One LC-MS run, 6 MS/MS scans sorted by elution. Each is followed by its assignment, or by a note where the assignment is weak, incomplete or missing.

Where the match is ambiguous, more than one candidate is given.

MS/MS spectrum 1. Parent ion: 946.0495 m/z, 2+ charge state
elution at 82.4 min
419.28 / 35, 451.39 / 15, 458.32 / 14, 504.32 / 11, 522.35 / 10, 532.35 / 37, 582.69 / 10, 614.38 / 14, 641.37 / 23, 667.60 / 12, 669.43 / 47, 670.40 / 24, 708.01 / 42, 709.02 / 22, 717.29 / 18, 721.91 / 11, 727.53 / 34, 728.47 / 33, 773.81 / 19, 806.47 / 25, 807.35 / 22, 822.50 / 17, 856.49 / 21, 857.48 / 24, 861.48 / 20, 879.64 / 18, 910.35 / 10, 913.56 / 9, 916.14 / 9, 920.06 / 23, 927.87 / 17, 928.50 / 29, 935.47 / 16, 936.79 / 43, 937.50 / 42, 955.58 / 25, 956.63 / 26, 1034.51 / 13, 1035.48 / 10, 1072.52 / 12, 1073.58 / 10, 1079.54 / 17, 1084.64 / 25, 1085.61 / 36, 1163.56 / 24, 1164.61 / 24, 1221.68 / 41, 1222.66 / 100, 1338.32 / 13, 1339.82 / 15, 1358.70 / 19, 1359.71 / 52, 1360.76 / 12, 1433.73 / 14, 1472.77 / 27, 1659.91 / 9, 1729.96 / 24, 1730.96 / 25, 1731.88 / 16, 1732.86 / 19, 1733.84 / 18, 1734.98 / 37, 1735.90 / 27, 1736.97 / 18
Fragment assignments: 419.28 b1; 458.32 y4; 504.32 a2; 532.35 b2; 614.38 y6; 641.37 a3; 667.60 b9^2; 669.43 b3; 670.40 b3 isotope; 727.53 y7; 806.47 b4; 856.49 y8; 935.47 b5; 936.79 precursor-18^2; 937.50 precursor-17^2; 955.58 y9; 1034.51 b6; 1035.48 b6 isotope; 1084.64 y10; 1163.56 b7; 1221.68 y11; 1358.70 y12
Peptide: [+304.2071]-NLHHEVELGVLLGR selected as M+1 [99%]
Share of listed intensity explained: 37%; Residues the ladder does not order: L11-R14

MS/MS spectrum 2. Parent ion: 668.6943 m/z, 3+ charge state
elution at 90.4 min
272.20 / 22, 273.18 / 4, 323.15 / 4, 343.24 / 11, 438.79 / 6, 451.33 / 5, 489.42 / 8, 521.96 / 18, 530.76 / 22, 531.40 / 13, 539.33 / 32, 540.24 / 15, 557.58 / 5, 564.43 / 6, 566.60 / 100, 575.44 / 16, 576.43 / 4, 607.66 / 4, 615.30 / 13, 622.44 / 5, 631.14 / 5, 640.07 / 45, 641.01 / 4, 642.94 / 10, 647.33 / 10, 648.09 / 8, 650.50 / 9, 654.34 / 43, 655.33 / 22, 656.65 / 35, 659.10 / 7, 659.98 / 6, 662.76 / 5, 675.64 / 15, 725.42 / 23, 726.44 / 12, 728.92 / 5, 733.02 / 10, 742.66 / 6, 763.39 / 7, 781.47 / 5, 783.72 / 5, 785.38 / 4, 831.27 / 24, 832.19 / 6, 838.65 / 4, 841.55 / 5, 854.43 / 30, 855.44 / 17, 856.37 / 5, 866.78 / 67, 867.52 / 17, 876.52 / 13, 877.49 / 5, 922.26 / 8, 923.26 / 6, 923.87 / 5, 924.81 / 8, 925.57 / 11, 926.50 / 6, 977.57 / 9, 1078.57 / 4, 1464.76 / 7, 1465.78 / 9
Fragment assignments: 272.20 y2; 343.24 y3; 539.33 y5; 540.24 y5 isotope; 564.43 y11^2; 566.60 b8-18^2; 575.44 b8^2; 640.07 b9^2; 654.34 y6; 655.33 y6 isotope; 675.64 b10^2; 725.42 y7; 726.44 y7 isotope; 728.92 y14^2; 733.02 b11^2; 763.39 b4; 781.47 b12^2; 785.38 y15^2; 831.27 b13^2; 854.43 y8; 855.44 y8 isotope; 866.78 b14^2; 876.52 b5; 877.49 b5 isotope; 925.57 y9; 926.50 y9 isotope; 977.57 b6; 1078.57 b7; 1464.76 b11
Peptide: [+304.2071]-ELSEITTAEADPVAPR selected as M+1 [99%]
Share of listed intensity explained: 67%; Residues the ladder does not order: S3-E4, P15-R16

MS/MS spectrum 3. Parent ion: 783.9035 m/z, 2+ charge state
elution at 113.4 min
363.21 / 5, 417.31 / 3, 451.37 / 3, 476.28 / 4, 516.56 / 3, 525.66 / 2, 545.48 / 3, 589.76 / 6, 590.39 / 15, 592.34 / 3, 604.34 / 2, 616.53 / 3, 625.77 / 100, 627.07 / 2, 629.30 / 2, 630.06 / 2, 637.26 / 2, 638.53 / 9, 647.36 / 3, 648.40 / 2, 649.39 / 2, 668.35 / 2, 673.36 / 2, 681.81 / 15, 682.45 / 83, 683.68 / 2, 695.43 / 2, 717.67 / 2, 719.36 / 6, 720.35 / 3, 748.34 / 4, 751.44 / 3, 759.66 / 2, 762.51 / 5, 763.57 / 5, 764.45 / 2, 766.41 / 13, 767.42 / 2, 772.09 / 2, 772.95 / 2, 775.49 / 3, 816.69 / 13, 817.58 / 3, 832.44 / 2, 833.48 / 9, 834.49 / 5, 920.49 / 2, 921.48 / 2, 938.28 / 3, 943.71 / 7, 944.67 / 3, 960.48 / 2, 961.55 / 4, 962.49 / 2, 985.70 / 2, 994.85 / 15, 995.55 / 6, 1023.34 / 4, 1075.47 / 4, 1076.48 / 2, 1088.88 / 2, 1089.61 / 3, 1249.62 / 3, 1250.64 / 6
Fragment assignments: 762.51 b5; 833.48 b6; 834.49 b6 isotope; 1249.62 b10
Peptide: [+304.2071]-AASLDASEEALW [80%]

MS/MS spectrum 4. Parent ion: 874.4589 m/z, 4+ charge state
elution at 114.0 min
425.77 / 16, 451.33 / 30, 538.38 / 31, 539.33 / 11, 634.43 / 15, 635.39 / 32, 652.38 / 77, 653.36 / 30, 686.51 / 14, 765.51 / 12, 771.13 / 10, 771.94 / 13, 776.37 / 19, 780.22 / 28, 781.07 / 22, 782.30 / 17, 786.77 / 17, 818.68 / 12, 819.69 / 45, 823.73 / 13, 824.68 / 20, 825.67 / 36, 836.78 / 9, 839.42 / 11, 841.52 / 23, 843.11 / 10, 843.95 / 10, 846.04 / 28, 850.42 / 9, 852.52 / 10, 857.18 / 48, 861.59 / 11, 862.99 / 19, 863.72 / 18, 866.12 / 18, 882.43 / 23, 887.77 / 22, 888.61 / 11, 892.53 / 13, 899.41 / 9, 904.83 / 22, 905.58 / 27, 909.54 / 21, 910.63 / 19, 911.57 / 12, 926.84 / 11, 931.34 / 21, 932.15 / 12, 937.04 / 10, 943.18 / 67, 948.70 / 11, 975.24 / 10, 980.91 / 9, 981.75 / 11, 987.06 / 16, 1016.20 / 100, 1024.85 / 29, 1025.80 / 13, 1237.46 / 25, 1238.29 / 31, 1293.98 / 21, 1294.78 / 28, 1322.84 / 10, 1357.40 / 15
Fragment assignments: 425.77 b2^2; 451.33 y1; 538.38 y2; 539.33 y2 isotope; 634.43 y3-18; 635.39 y3-17; 652.38 y3; 653.36 y3 isotope; 765.51 y4; 780.22 b8^2; 823.73 b9^2; 852.52 y5; 861.59 y13^2; 887.77 b10^2; 892.53 y6-17; 909.54 y6; 931.34 b11^2; 1237.46 b16^2; 1293.98 b17^2
Peptide: [+304.2071]-LK[+304.2071]PFFEGMSQSSS[+79.9663]QTEIGSLNSK[+304.2071] [35%]; alternatively [+304.2071]-LK[+304.2071]PFFEGMSQSS[+79.9663]SQTEIGSLNSK[+304.2071] [25%]; alternatively [+304.2071]-LK[+304.2071]PFFEGMSQSSSQT[+79.9663]EIGSLNSK[+304.2071] [15%]; alternatively [+304.2071]-LK[+304.2071]PFFEGMSQS[+79.9663]SSQTEIGSLNSK[+304.2071] [15%]

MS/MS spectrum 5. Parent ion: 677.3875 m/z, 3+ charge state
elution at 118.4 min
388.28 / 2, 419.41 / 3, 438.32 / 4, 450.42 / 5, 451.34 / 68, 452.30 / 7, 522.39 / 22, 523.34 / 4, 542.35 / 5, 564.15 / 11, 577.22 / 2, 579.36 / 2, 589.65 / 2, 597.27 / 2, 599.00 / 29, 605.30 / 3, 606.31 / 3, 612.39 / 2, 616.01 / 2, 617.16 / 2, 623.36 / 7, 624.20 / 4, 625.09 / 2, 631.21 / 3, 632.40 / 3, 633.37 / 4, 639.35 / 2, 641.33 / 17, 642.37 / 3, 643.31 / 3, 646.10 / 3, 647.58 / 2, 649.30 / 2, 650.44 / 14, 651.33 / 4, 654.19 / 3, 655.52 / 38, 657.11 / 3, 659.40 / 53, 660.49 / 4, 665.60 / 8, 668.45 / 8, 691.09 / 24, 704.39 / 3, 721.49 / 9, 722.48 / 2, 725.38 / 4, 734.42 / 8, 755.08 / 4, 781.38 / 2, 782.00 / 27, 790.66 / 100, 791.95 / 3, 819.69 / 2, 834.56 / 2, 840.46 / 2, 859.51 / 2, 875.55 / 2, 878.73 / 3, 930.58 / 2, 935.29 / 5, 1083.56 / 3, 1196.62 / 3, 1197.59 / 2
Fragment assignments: 451.34 y1; 452.30 y1 isotope; 522.39 y2; 523.34 y2 isotope; 599.00 b8^2; 612.39 b3; 650.44 y3; 651.33 y3 isotope; 655.52 b9^2; 691.09 b10^2; 721.49 y4; 722.48 y4 isotope; 790.66 b12^2; 834.56 y5; 840.46 b5; 1083.56 b7; 1196.62 b8; 1197.59 b8 isotope
Peptide: [+304.2071]-GSYN[+0.9840]LQDLLAQAK[+304.2071] [95%]
Mass error: +3.2 ppm; Share of listed intensity explained: 57%; Residues the ladder does not order: G1-Y3, N4-L5, Q6-D7

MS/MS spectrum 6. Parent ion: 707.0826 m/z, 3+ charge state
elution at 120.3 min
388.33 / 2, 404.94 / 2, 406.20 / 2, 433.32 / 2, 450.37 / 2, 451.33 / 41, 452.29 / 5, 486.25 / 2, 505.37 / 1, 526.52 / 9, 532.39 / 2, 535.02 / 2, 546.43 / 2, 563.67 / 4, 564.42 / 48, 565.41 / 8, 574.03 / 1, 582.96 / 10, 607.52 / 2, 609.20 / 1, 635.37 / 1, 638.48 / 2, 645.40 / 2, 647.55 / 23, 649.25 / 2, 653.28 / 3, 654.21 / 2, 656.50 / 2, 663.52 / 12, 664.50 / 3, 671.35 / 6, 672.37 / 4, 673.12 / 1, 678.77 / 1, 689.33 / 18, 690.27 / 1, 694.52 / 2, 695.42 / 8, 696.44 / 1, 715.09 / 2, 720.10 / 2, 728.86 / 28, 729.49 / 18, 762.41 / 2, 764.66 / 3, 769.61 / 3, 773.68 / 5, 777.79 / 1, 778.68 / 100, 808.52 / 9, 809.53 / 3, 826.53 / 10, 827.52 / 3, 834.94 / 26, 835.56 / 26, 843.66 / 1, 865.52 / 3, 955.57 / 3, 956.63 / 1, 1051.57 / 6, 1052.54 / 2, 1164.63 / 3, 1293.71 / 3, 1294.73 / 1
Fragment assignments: 451.33 y1; 452.29 y1 isotope; 526.52 b7^2 or y6-17^2; 564.42 y2; 565.41 y2 isotope; 582.96 b8^2; 647.55 b9^2 or y9-18^2; 656.50 y9^2; 663.52 y3; 664.50 y3 isotope; 695.42 b3; 696.44 b3 isotope; 728.86 b10^2; 769.61 b11-18^2; 778.68 b11^2; 808.52 b4; 826.53 y4; 827.52 y4 isotope; 834.94 b12^2; 865.52 b5; 955.57 y5; 956.63 y5 isotope; 1051.57 b7; 1052.54 b7 isotope; 1164.63 b8; 1293.71 b9; 1294.73 b9 isotope
Peptide: [+304.2071]-QVYIGN[+0.9840]ALEYVLK[+304.2071] [95%]
Mass error: +1.8 ppm; Share of listed intensity explained: 73%; Residues the ladder does not order: Q1-Y3, N6-A7

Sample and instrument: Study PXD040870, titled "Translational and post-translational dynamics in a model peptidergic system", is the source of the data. The sample originates from Rattus norvegicus. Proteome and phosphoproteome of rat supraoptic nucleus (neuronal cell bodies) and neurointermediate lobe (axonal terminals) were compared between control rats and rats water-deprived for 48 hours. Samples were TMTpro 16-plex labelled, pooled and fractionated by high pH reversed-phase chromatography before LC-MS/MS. Sample conditions: strain: Sprague Dawley; material: supraoptic nucleus (neuronal cell bodies); group: treatments mixed within TMT plex: control and 48 h water deprivation; fraction: 12. Cleavage enzyme: trypsin. Instrument: Orbitrap Fusion Lumos (fragmentation by CID). MS2 resolution: low (0.5 m/z tolerance).